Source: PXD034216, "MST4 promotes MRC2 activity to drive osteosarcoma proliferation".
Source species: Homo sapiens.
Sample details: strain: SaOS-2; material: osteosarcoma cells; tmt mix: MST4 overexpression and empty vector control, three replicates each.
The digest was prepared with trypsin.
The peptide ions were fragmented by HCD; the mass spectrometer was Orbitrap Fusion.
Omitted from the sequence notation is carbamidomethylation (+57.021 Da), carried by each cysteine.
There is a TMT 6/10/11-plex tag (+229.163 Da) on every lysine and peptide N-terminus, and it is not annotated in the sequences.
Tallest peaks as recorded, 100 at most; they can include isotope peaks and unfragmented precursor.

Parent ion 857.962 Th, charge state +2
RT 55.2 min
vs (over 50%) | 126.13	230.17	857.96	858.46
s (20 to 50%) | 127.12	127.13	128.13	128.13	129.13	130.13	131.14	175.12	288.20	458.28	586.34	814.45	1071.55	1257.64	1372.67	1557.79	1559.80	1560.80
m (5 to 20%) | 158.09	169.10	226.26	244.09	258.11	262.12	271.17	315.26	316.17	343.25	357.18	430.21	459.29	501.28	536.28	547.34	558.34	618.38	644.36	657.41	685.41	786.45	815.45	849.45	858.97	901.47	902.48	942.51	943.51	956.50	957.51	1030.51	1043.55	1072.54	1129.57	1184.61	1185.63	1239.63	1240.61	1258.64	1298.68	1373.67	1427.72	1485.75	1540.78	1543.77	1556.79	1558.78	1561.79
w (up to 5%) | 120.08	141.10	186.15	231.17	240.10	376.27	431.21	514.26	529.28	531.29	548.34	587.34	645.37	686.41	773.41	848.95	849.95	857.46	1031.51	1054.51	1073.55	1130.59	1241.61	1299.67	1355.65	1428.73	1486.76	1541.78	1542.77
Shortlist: {"LDQVEQELNELR": "99%"}
Modified residues: only the fixed ones; Elemental formula: C70[13C]4H124N19[15N]O26; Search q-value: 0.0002; Measured neutral mass: 1713.909 Da; Order taken from the database: none
Labelled peaks: 175.12 y1+ | 288.20 y2+ | 531.29 y4+ | 644.36 y5+ | 773.41 y6+ | 901.47 y7+ | 1030.51 y8+ | 1129.57 y9+ | 1257.64 y10+ | 1372.67 y11+ | 343.25 b1+ | 458.28 b2+ | 586.34 b3+ | 685.41 b4+ | 814.45 b5+ | 942.51 b6+ | 1071.55 b7+ | 1298.68 b9+ | 1427.72 b10+ | 158.09 y1-NH3+ | 271.17 y2-NH3+ | 514.26 y4-NH3+ | 1239.63 y10-H2O+ | 1240.61 y10-NH3+ | 1355.65 y11-NH3+ | 1054.51 b7-NH3+ | 315.26 a1+ | 558.34 a3+ | 657.41 a4+ | 786.45 a5+ | 1043.55 a7+ | 848.95 p-H2O++ | 849.45 p-NH3++ | 857.96 p++ | 240.10 internal EQ-H2O | 244.09 internal DQ | 258.11 internal EQ | 357.18 internal QVE | 230.17 intact tag | 126.13 reporter ion | 127.12 reporter ion | 127.13 reporter ion | 128.13 reporter ion | 128.13 reporter ion | 129.13 reporter ion | 130.13 reporter ion | 131.14 reporter ion | 231.17 intact tag isotope | 459.29 b2+ isotope | 587.34 b3+ isotope | 645.37 y5+ isotope | 686.41 b4+ isotope | 815.45 b5+ isotope | 849.95 p-NH3++ isotope | 858.46 p++ isotope | 858.97 p++ 2nd isotope | 902.48 y7+ isotope | 943.51 b6+ isotope | 1072.54 b7+ isotope | 1073.55 b7+ 2nd isotope | 1130.59 y9+ isotope | 1241.61 y10-NH3+ isotope | 1258.64 y10+ isotope | 1373.67 y11+ isotope | 1428.73 b10+ isotope